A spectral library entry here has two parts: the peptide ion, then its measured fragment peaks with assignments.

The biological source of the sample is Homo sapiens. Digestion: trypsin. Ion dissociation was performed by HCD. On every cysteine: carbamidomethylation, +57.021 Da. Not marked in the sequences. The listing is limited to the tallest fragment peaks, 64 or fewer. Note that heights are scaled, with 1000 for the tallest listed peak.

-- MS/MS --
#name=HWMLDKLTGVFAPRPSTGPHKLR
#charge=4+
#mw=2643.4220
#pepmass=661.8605
#M/Z,Rel. Int.,ion
101.071,58,
102.055,76,
110.072,427,imm. H
120.081,75,imm. F
129.103,357,
136.076,111,
142.110,115,
143.118,96,
147.113,107,
170.105,83,
175.119,70,y1
185.116,65,
187.144,1000,int(LT-CO)
201.124,28,
215.139,355,int(LT)
226.119,28,
296.150,134,a2
324.145,276,b2
448.742,58,
453.736,114,b7-H2O²⁺
455.189,30,b3
462.740,135,b7²⁺
489.266,169,
492.755,26,
499.268,48,
501.761,123,
504.262,28,b8-H2O²⁺
513.263,92,b8²⁺
528.722,49,
568.268,67,b4
574.327,94,y16³⁺
577.315,76,
597.253,26,
602.349,111,
612.359,26,
623.369,101,y11²⁺
627.847,50,
628.108,28,
628.958,69,
647.630,127,
650.854,26,
657.364,156,precursor-H2O⁴⁺
657.608,219,precursor-NH3⁴⁺
657.859,235,precursor-NH3⁴⁺+i
658.881,117,y12²⁺
659.371,81,
683.299,182,b5
703.404,71,
705.327,53,
727.344,28,
728.336,29,
732.417,416,y13²⁺
774.438,198,y21³⁺
774.769,344,y21³⁺+i
781.951,131,y14²⁺
808.288,27,
810.461,377,y15²⁺
818.430,82,b14-NH3²⁺
836.463,197,y22³⁺
860.985,492,y16²⁺
878.888,197,
905.456,55,
917.528,141,y17²⁺
1002.507,103,
Conf.: 99%

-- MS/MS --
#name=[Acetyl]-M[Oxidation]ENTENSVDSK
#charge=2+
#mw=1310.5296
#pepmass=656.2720
#M/Z,Rel. Int.,ion
129.102,211,y1-H2O
130.086,75,y1-NH3
133.043,36,
136.076,54,
147.113,143,y1
148.043,49,
155.082,66,
159.077,35,
162.059,112,a1
171.077,39,
175.119,138,
190.054,1000,b1
199.071,40,
202.083,37,int(NS)
213.088,35,
216.098,62,int(NT)
216.134,74,y2-H2O
226.082,69,int(EN-H2O)
229.155,86,
234.145,378,y2
242.114,59,
244.093,75,int(EN)
255.098,95,b2-CH4SO
283.141,35,
309.120,53,
310.105,36,
319.097,37,b2
327.130,131,int(ENT-H2O)
331.162,73,y3-H2O
345.140,49,int(ENT)
349.172,299,y3
368.158,43,
369.142,38,b3-CH4SO
385.137,45,
411.153,36,
416.180,42,int(NSVD)
438.162,49,
448.241,114,y4
456.174,37,
500.283,71,
516.178,47,b4-H2O
534.189,41,b4
535.273,191,y5
580.795,48,
623.813,296,
630.359,41,
631.304,59,y6-H2O
632.290,65,y6-NH3
649.316,218,y6
760.354,53,y7-H2O
777.396,38,
778.358,139,y7
827.427,80,
861.396,64,y8-H2O
879.406,231,y8
915.418,82,
971.486,43,
975.437,45,y9-H2O
976.424,70,y9-NH3
993.453,94,y9
1087.458,46,
1104.480,78,y10-H2O
1105.469,50,y10-NH3
1122.492,158,y10
Conf.: 99%

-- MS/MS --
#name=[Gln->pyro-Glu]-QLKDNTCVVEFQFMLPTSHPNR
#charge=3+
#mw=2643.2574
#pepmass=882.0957
#M/Z,Rel. Int.,ion
101.071,53,imm. Q
104.053,72,imm. M
110.072,35,imm. H
120.081,462,imm. F
129.102,119,
136.076,57,
165.102,32,
175.119,56,y1
229.118,40,int(VE)
259.107,32,
276.134,132,int(FQ)
386.215,173,y3
387.166,45,
404.707,254,y7²⁺
423.198,34,int(PTSH)
444.222,48,
460.241,60,
461.248,103,y8²⁺
468.244,42,b4
471.720,31,b8²⁺
521.255,47,b9²⁺
523.273,55,y4
575.264,37,
585.780,87,b10²⁺
600.300,51,y10²⁺
610.305,35,y5
648.308,102,
659.313,37,b11²⁺
659.811,47,b11²⁺+i
668.038,50,
668.374,100,
711.350,45,y6
723.337,32,b12²⁺
738.370,31,
791.380,36,y7-NH3
796.876,142,b13²⁺
797.374,154,b13²⁺+i
803.373,51,
808.406,1000,y7
816.108,50,
852.420,35,
876.413,34,precursor-NH3³⁺
916.458,37,
921.491,189,y8
923.481,36,
942.434,89,b8
953.524,32,
973.461,33,
1001.559,166,
1002.055,233,
1003.045,53,
1024.486,34,b9-NH3
1041.503,93,b9
1052.534,140,y9
1054.528,48,
1170.543,125,b10
1172.532,39,
1199.600,131,y10
1223.655,36,
1317.598,39,b11
1327.637,35,
1445.670,71,b12
1446.678,74,b12+i
1592.710,34,
Conf.: 99%

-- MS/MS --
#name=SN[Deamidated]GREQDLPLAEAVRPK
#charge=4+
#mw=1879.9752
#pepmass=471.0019
#M/Z,Rel. Int.,ion
102.055,149,imm. E
110.072,73,
115.050,127,
120.081,121,
129.102,117,y1-H2O
131.082,57,
136.075,61,
147.113,88,y1
157.061,321,
157.134,90,int(LA-CO)
173.092,51,int(AE-CO)
175.071,228,a2
183.149,656,int(LP-CO)
185.129,76,int(LA)
201.087,99,int(AE)
201.124,61,
203.066,172,b2
211.144,344,int(LP)
244.166,108,y2
258.145,60,
272.124,70,int(AEA)
276.155,59,
282.181,113,int(PLA)
327.535,225,y9³⁺
341.205,68,y6-H2O²⁺
360.149,51,
377.144,64,
385.656,68,b7-H2O²⁺
385.730,118,y7²⁺
386.156,106,
394.662,194,b7²⁺
398.703,92,
400.265,109,y3
404.168,51,
411.225,48,int(PLAE)
428.695,101,
437.207,219,
442.273,133,y8²⁺
451.204,60,b8²⁺
488.307,64,
490.798,699,y9²⁺
499.337,222,y4
499.728,72,b9²⁺
527.295,61,
559.343,128,
570.372,447,y5
571.384,123,
586.258,461,
642.354,81,
681.401,62,y6-H2O
699.429,438,
701.283,223,
701.415,51,
716.330,58,
719.287,67,
753.428,72,y7-NH3
770.308,113,b7-H2O
770.450,1000,y7
771.302,64,
788.316,862,b7
814.369,148,
883.536,285,y8
901.404,175,b8
980.591,95,y9
Conf.: 98%

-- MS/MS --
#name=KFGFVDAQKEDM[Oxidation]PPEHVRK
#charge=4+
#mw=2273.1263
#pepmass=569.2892
#M/Z,Rel. Int.,ion
101.071,103,imm. Q
102.055,60,imm. E
110.072,245,imm. H
112.076,56,
112.087,31,imm. R-NH3
115.087,45,
116.071,34,
120.081,541,imm. F
126.091,34,
129.102,1000,y1-H2O
130.086,111,y1-NH3
136.076,167,
141.066,37,
141.102,55,
143.118,64,
147.113,133,y1
155.081,35,
159.076,56,
169.097,47,
173.128,60,
175.119,209,
177.102,123,
187.072,34,
199.108,54,
200.102,37,
201.124,34,
205.097,103,
219.150,45,
231.149,47,
240.134,90,
244.166,49,
276.170,31,b2
288.203,44,
303.214,34,y2
315.202,32,
352.166,55,int(FGF)
361.199,38,
402.284,34,y3
431.749,87,y7²⁺
480.263,37,b4
539.342,82,y4
549.320,45,
595.294,36,
627.306,32,y10²⁺
633.312,29,b11²⁺
637.345,47,
659.357,36,
668.384,45,y5
683.332,31,
691.350,68,y11²⁺
691.839,39,
694.354,56,b6
731.906,29,
734.388,64,
759.394,29,
765.438,125,y6
816.417,37,y14-CH4SO²⁺
816.905,33,
848.418,29,y14²⁺
862.489,174,y7
907.454,35,
945.527,44,y8-CH4SO
1009.523,32,y8
1189.619,33,
Conf.: 99%